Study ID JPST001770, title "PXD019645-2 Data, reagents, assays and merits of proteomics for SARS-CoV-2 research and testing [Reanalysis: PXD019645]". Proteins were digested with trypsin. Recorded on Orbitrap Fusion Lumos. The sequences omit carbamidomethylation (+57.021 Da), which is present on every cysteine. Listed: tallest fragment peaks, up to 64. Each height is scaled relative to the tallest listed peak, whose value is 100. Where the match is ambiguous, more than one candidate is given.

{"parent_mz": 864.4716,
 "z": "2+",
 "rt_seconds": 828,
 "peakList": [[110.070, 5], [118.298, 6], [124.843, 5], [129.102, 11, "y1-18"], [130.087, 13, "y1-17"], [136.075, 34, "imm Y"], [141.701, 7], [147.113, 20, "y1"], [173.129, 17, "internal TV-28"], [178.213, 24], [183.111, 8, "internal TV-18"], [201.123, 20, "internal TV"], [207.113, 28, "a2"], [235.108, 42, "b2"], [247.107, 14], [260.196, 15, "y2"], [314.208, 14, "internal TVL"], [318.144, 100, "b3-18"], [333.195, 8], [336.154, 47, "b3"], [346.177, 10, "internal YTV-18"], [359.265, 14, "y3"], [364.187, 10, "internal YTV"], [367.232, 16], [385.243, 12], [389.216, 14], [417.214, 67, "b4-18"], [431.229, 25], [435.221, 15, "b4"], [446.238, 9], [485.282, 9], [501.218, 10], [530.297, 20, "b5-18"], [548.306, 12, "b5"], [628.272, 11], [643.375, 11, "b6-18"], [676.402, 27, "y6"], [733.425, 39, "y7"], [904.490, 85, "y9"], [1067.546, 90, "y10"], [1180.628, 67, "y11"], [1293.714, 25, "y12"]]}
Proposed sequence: AYTVLLYGNGPGYVLK 99%
PTMs: none; Molecular formula: C83H126N18O22; Share of listed intensity explained: 83%; Bond coverage: 11 of 15; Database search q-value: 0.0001; Precursor neutral mass: 1726.929 Da; Order not fixed by the main ion series: A1-Y2, G8-N9, P11-Y13